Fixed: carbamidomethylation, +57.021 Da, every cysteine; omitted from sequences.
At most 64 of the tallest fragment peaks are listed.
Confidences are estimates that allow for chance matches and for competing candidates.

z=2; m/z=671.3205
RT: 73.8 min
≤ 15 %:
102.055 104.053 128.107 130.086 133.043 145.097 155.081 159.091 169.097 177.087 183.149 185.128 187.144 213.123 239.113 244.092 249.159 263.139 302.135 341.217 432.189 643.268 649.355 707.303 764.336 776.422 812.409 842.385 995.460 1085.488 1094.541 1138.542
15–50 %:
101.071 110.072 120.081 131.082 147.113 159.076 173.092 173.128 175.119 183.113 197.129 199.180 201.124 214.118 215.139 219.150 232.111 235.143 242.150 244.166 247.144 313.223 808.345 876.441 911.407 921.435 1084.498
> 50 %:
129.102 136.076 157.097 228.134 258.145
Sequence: SAVYLTSSTHEF
Match confidence: high
Modified residues: none | Molecular formula: C60H88N14O21 | Calculated monoisotopic mass: 1340.6248 Da | Cleavages seen: 6 of 11 | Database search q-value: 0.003 | From protein: Leucine--tRNA ligase (NEMVEDRAFT_v1g107236, A7S771) | Organism: Nematostella vectensis | Order taken from the database: S1-A2, S7-T9, H10-F12
Fragment annotation:
102.06,imm(E)
110.07,imm(H)
120.08,imm(F)
131.08,a2+
136.08,imm(Y)
159.08,b2+
258.15,b3+
432.19,y3+
707.30,y6+
808.35,y7+
921.44,y8+
1084.50,y9+

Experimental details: The sample is from Nematostella vectensis. Proteolysis was carried out with trypsin. Fragment spectra were generated by HCD and measured on Q Exactive.